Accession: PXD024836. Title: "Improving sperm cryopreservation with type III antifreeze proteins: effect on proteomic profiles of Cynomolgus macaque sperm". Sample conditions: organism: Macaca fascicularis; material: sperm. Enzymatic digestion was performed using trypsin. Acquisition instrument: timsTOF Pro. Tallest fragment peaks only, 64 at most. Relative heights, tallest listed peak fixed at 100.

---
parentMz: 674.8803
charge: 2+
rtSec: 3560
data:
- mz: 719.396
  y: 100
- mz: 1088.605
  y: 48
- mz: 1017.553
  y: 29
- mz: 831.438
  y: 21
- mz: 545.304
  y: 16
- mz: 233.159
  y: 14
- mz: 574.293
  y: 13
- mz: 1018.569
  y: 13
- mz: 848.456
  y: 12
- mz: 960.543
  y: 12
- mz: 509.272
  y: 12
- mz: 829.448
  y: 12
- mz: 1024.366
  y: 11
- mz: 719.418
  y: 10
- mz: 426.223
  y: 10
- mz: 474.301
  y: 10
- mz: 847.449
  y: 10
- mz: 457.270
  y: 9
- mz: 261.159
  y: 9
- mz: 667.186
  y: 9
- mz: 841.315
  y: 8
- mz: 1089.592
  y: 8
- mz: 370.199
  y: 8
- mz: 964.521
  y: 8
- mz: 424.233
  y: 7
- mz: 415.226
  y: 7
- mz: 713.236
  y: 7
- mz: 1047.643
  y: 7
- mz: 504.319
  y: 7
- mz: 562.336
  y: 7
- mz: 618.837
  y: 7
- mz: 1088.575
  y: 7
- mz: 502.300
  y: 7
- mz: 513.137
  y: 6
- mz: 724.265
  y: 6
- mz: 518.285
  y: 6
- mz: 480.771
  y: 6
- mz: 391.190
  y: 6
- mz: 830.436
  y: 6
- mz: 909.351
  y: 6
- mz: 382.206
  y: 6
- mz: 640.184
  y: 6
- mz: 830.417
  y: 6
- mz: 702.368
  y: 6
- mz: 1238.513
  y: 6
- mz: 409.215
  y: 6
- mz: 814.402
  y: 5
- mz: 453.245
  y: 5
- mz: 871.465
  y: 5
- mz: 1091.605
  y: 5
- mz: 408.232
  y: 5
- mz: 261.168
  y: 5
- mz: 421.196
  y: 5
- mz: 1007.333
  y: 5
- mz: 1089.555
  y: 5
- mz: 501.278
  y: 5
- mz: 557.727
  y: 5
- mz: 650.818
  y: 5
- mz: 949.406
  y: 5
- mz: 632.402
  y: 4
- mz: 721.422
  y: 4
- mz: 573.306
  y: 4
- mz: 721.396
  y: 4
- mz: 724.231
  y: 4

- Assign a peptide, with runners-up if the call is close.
  LFAGLQPLTNFK
Estimated confidence: almost certain, 99%

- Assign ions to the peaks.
  408.23 [y3]; 509.27 [y4]; 719.42 [y6]; 424.23 [y7(2+)]; 960.54 [y8]; 480.77 [y8(2+)]; 1017.55 [y9]; 1088.61 [y10]; 261.16 [b2]; 502.30 [b5]; 391.19 [y3-NH3]; 829.45 [y7-H2O]; 830.44 [y7-NH3]; 415.23 [y7-H2O(2+)]

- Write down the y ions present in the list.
  y3, y4, y6, y7, y8, y9 and y10.